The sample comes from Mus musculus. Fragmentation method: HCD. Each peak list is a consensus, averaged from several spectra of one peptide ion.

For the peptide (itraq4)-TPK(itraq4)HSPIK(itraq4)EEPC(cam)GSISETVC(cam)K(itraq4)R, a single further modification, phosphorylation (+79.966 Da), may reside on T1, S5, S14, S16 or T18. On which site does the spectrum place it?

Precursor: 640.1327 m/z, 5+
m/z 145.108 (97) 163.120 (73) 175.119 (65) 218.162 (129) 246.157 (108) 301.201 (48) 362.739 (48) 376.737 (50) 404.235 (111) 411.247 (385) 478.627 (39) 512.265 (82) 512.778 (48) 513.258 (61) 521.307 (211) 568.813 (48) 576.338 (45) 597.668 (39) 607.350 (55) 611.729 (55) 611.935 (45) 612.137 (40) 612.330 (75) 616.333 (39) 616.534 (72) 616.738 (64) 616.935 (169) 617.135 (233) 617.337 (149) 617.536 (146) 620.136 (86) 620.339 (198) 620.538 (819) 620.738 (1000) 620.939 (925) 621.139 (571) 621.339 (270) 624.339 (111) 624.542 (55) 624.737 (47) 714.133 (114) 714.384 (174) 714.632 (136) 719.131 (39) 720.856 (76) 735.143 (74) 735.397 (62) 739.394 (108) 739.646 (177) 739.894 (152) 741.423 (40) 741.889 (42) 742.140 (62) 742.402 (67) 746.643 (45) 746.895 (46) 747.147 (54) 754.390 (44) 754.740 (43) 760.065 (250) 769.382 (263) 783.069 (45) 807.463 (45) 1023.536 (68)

The residue carrying it is S5: (itraq4)-TPK(itraq4)HS(ph)PIK(itraq4)EEPC(cam)GSISETVC(cam)K(itraq4)R. On the basis of b1+ at 246.157 and b4++ at 376.737, the site that fits is S5, not T1. Putting the modification on S5 matches y11++ at 720.856, y17+++ at 760.065 and y12++ at 769.382; putting it on S14 does not. S5, not S16, is consistent with y11++ at 720.856, y17+++ at 760.065 and y12++ at 769.382.

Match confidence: 0.98
Annotated peaks:
mz,ion
145.108,cleaved tag
175.119,y1+
218.162,a1+
246.157,b1+
376.737,b4++
404.235,y5++
411.247,b5-H3PO4++
513.258,y12+++
568.813,y8++
607.350,y3+
612.330,y9++
620.538,precursor-H3PO4^5
620.738,precursor-H3PO4^5 M+1
620.939,precursor-H3PO4^5 M+2
621.139,precursor-H3PO4^5 M+3
720.856,y11++
741.423,PIK(itraq4)EE internal
754.390,b16+++
760.065,y17+++
769.382,y12++
807.463,y5+
1023.536,y7+